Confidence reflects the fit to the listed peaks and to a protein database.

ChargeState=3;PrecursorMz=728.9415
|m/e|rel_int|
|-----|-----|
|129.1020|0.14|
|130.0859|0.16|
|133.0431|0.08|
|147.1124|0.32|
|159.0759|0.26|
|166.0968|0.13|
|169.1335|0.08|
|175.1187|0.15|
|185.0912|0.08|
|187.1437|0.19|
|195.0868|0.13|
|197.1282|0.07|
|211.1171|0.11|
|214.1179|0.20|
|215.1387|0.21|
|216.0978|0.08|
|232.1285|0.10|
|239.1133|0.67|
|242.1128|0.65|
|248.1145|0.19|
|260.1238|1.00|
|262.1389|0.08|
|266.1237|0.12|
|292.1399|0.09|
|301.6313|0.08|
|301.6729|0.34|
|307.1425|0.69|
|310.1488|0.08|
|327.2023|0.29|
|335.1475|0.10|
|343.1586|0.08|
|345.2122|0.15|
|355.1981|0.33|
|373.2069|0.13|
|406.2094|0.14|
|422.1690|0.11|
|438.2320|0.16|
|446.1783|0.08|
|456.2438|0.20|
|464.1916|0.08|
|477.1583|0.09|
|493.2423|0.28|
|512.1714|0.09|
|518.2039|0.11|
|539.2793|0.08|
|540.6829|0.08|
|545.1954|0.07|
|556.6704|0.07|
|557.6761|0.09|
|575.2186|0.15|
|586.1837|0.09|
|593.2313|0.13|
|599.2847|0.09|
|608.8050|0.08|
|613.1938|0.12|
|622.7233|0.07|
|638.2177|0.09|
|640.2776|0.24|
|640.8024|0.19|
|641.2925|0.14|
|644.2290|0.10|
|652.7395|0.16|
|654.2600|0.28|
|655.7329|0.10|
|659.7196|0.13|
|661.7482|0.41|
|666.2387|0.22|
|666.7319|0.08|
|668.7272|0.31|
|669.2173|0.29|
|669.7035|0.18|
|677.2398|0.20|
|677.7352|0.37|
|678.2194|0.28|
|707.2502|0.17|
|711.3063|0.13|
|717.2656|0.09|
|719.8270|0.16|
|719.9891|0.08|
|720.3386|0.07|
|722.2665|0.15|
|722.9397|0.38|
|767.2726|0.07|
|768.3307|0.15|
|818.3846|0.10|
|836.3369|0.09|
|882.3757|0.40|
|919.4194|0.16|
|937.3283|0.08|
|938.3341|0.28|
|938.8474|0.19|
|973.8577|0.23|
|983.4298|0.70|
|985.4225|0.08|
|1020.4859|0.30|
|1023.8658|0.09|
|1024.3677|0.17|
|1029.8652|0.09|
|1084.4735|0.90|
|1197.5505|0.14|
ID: HTAPTAC(+57.02)DGPC(+57.02)VEGC(+57.02)QC(+57.02)DK and a sodium ion in place of a proton (+21.982 Da), position not fixed by the fragments, probability 40%
Precursor neutral mass: 2183.803 Da
Identified fragments: y1 147.1124; y2 262.1389; y3 422.1690; y6 767.2726; y11 2+ 666.2387; y16 2+ 938.3341; y17 2+ 973.8577; y18 2+ 1024.3677; b2 239.1133; b3 310.1488; y1-H2O 129.1020; y1-NH3 130.0859; b3-H2O 292.1399; b8-H2O 836.3369; a2 211.1171; precursor-H2O 3+ 722.9397; imm. C(cam) 133.0431

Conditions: The analysed material came from Mus musculus. Sample details: material: prostate tissue small extracellular vesicles; extract: ultracentrifugation with iodixanol density cushion. Protein digestion was performed with trypsin. Instrument: Q Exactive HF, HCD.